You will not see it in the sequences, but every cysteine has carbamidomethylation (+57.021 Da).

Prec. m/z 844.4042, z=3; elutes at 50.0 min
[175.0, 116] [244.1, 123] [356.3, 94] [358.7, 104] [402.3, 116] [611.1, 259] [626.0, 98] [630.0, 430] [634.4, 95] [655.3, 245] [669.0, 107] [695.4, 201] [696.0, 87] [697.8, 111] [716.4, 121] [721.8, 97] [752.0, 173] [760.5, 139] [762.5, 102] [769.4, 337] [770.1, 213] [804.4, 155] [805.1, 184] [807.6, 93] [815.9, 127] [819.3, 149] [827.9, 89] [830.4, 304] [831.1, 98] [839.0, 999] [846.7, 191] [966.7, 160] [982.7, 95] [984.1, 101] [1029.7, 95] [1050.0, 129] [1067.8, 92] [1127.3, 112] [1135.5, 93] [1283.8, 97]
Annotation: 1029.7 (y9), 716.4 (b6), 358.7 (b6++), 630.0 (b10++), 695.4 (b11++ +M), 752.0 (b12++ +I), 966.7 (b16++), 807.6 (b13-H2O++), 1135.5 (b19-H2O++), 402.3 (a3)
Best candidate: (carb)-TREGNDLYHEMIESNVNKNPK (0.25)

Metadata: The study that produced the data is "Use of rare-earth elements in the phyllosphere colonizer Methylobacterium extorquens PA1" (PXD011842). The biological source of the sample is Methylorubrum extorquens PA1. The sample: strain: PA1; material: bacterial cells. The digestion used trypsin. Acquisition: HCD on Orbitrap Fusion. The fragment scans are low resolution (about ±0.5 m/z).